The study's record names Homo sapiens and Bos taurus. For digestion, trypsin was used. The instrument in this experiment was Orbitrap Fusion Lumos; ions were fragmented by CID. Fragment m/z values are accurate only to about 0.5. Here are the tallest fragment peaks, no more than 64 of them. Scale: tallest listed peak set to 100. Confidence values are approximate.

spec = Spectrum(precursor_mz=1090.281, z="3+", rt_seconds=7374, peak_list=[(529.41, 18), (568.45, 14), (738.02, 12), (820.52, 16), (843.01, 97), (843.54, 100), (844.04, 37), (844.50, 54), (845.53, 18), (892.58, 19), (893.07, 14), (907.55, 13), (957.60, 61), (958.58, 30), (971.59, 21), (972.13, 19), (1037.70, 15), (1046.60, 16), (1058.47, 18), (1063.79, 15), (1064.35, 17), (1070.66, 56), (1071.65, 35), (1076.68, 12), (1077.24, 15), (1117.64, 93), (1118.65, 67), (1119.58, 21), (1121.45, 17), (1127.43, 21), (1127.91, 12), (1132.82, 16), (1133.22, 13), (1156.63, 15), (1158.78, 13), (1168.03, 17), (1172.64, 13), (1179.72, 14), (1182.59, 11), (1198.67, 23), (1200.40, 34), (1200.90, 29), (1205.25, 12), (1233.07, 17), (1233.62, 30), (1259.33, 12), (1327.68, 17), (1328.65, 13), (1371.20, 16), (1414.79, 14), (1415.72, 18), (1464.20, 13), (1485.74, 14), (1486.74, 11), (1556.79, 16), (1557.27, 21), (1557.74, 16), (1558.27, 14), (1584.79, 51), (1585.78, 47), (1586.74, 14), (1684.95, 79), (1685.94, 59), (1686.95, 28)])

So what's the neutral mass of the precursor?
3267.821 Da, i.e. (m/z − 1.00728) × 3.

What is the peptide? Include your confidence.
#1 (tmt)-IGEWELIQESAVPLK(tmt)PLSGPGYTGIR | 99%

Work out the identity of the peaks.
529.41 → b3
738.02 → y12++
820.52 → y8
843.01 → y14++
892.58 → y15++
907.55 → y9
957.60 → b6
958.58 → b6 iso1
971.59 → y17++
1070.66 → b7
1071.65 → b7 iso1
1076.68 → b15++
1117.64 → y11
1118.65 → y11 iso1
1156.63 → y20++
1198.67 → b8
1327.68 → b9
1328.65 → b9 iso1
1371.20 → y23++
1414.79 → b10
1464.20 → y25++
1485.74 → b11
1486.74 → b11 iso1
1584.79 → b12
1585.78 → b12 iso1
1684.95 → y14
1685.94 → y14 iso1